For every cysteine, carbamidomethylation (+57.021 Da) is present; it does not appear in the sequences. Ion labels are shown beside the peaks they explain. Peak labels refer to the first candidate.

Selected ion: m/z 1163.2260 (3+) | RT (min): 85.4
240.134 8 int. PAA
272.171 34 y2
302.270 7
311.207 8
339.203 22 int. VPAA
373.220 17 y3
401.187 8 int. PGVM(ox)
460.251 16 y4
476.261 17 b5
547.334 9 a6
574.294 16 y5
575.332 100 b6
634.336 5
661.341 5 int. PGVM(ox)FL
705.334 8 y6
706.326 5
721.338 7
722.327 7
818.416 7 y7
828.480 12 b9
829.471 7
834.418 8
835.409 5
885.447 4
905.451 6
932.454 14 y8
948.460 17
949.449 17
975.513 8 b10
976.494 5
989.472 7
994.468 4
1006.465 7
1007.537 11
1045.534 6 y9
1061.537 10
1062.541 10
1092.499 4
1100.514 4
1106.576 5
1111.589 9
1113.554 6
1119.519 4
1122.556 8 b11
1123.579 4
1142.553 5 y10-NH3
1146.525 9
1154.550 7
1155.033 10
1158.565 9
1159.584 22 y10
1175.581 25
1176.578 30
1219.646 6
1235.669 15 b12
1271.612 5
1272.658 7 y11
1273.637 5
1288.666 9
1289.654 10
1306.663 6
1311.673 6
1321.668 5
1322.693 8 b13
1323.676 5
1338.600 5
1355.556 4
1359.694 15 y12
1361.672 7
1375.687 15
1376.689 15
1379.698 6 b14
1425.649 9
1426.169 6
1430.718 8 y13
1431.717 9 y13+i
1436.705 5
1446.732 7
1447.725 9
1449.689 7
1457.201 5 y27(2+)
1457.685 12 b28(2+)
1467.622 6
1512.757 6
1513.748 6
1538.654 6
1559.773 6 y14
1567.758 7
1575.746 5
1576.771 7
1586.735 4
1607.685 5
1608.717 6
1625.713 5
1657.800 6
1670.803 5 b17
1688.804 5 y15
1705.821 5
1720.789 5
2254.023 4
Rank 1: HVPAAVPGVM(ox)FLSGGM(ox)SEEEASINLNLMNSTPR, probability 50%; alternatively HVPAAVPGVM(ox)FLSGGMSEEEASINLNLM(ox)NSTPR, probability 50%
Same sequence; the site is what is uncertain.
Source protein: Fructose-bisphosphate aldolase (FBA1, D7FNZ9) | Location: 295-327

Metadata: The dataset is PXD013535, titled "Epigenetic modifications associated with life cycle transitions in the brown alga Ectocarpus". Sample from Ectocarpus siliculosus. Sample details: strain: Ec32; material: histones from isolated nuclei; extract: acid-extracted histones, SDS-PAGE gel band, protease digest. Enzyme: trypsin. Mass spectrometer Q Exactive HF-X, fragmentation HCD.